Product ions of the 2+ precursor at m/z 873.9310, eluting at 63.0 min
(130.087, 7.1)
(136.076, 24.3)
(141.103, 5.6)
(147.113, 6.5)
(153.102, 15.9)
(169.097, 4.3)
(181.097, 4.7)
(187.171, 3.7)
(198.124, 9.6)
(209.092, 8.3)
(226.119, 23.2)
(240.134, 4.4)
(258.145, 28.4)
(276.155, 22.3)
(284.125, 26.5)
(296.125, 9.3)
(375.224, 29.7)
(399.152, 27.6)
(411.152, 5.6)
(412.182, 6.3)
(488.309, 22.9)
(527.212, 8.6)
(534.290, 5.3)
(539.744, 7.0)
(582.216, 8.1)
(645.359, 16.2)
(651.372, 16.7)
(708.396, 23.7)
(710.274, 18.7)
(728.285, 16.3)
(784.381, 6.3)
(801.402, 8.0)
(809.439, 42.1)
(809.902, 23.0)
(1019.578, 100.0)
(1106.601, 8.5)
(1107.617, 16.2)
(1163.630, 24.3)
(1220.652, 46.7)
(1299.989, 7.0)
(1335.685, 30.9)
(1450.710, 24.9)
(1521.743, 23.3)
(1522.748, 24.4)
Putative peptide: (cam)-APADDGGSPITGYLVEK (moderate)
Measured neutral mass: 1745.847 Da
Annotated peaks:
(130.087, 7.1) (y1-NH3)
(136.076, 24.3) (Y immonium)
(141.103, 5.6) (PA-CO internal)
(147.113, 6.5) (y1)
(153.102, 15.9) (unassigned)
(169.097, 4.3) (PA internal)
(181.097, 4.7) (unassigned)
(187.171, 3.7) (unassigned)
(198.124, 9.6) (a2)
(209.092, 8.3) (unassigned)
(226.119, 23.2) (b2)
(240.134, 4.4) (unassigned)
(258.145, 28.4) (y2-H2O)
(276.155, 22.3) (y2)
(284.125, 26.5) (PAD internal)
(296.125, 9.3) (unassigned)
(375.224, 29.7) (y3)
(399.152, 27.6) (PADD internal)
(411.152, 5.6) (unassigned)
(412.182, 6.3) (b4)
(488.309, 22.9) (y4)
(527.212, 8.6) (b5)
(534.290, 5.3) (unassigned)
(539.744, 7.0) (unassigned)
(582.216, 8.1) (unassigned)
(645.359, 16.2) (PITGYL internal)
(651.372, 16.7) (y5)
(708.396, 23.7) (y6)
(710.274, 18.7) (b8-H2O)
(728.285, 16.3) (b8)
(784.381, 6.3) (unassigned)
(801.402, 8.0) (unassigned)
(809.439, 42.1) (y7)
(809.902, 23.0) (y16 2+)
(1019.578, 100.0) (y9)
(1106.601, 8.5) (y10)
(1107.617, 16.2) (unassigned)
(1163.630, 24.3) (y11)
(1220.652, 46.7) (y12)
(1299.989, 7.0) (unassigned)
(1335.685, 30.9) (y13)
(1450.710, 24.9) (y14)
(1521.743, 23.3) (y15)
(1522.748, 24.4) (y15 isotope)

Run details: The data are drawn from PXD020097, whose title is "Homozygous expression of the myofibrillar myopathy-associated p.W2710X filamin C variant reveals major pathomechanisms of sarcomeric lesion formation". organism=Mus musculus. The study examines homozygous knock-in mice carrying the myofibrillar myopathy-associated filamin C p.W2711X truncation to uncover mechanisms of sarcomeric lesion formation. Type I and type II fibers were laser-microdissected from soleus muscle of homozygous and wild-type mice and compared by label-free spectral-counting proteomics. Experimental condition: material: soleus muscle fiber sarcoplasm, laser-microdissected; extract: tryptic digest. Digestion of the proteins employed trypsin. The instrument in this experiment was Q Exactive.